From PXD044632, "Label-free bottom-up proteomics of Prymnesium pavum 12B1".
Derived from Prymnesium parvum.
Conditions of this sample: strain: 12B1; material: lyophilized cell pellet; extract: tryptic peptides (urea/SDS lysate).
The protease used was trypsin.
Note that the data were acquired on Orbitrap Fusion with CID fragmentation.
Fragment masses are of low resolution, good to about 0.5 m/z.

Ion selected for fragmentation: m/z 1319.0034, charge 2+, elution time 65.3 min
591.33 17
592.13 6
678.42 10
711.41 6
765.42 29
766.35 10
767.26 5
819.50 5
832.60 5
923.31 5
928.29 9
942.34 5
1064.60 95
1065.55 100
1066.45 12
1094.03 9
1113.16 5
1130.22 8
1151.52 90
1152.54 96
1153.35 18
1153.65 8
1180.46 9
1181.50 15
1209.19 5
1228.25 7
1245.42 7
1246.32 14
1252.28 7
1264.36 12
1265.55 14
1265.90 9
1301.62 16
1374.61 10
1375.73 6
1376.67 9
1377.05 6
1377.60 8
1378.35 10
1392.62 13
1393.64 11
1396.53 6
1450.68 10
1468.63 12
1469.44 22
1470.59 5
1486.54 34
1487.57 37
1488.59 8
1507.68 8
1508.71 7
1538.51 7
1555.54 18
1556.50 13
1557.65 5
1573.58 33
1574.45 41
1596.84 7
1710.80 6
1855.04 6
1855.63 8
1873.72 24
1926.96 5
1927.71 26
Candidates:
* FGC[Carbamidomethyl]SGSDGC[Carbamidomethyl]SDDQISPSDSSPMSTR (90%)
PTMs: carbamidomethylation on C3 and carbamidomethylation on C9; Chemical formula: C101H157N31O46S3; Precursor mass error: -5.3 ppm; Cleavages seen: 9 of 24; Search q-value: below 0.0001; Protein's organism: Prymnesium parvum
Fragment ions:
591.33	y5
592.13	y5 iso1
678.42	y6
711.41	b7
765.42	y7
766.35	y7 iso1
928.29	b9
1064.60	y10
1151.52	y11
1245.42	b12
1374.61	y13-H2O
1392.62	y13
1393.64	y13 iso1
1468.63	b14-H2O
1469.44	b14-NH3
1470.59	b14-NH3 iso1
1486.54	b14
1487.57	b14 iso1
1507.68	y14
1508.71	y14 iso1
1555.54	b15-H2O
1573.58	b15
1855.63	b18-NH3